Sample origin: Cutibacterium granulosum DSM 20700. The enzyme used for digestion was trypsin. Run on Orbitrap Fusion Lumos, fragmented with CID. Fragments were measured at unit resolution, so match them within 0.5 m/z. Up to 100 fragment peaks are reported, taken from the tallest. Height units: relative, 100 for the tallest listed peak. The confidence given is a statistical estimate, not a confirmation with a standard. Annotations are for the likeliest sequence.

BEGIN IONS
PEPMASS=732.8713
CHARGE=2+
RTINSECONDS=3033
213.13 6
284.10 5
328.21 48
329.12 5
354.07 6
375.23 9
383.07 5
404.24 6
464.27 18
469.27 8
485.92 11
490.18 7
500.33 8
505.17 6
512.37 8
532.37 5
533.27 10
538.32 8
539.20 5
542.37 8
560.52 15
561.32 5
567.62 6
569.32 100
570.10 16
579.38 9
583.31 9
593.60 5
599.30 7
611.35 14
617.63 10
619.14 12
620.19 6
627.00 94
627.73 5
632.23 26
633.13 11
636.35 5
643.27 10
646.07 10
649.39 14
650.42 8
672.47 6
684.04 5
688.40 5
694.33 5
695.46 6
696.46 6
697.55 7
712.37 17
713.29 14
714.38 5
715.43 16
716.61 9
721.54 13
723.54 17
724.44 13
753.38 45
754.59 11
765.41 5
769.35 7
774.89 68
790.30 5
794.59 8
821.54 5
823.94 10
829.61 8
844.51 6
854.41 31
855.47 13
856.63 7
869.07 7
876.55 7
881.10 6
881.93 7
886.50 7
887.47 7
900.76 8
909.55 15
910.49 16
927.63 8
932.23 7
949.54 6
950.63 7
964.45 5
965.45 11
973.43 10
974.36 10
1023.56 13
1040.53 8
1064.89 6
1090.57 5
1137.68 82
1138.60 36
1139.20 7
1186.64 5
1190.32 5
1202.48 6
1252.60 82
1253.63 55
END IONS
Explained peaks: y3 375.23, y4 538.32, y6 696.46, y7 753.38, y8 854.41, y9 1040.53, y10 1137.68, y10++ 569.32, y11 1252.60, y11++ 627.00, b2 213.13, b3 328.21, b5 611.35, b6 712.37, b7 769.35, b10 1090.57, y9-NH3 1023.56, b6-H2O 694.33, b9-H2O 909.55, a5 583.31, y8 13C 855.47, y10 13C 1138.60, y11 13C 1253.63
Leading candidate: VIDPWTGSAYVEK (prob. 99%)
Mods: none | Chemical formula: C68H101N15O21 | Intensity explained: 50% | Bond coverage: 8 of 12 | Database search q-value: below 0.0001 | Observed mass: 1463.728 Da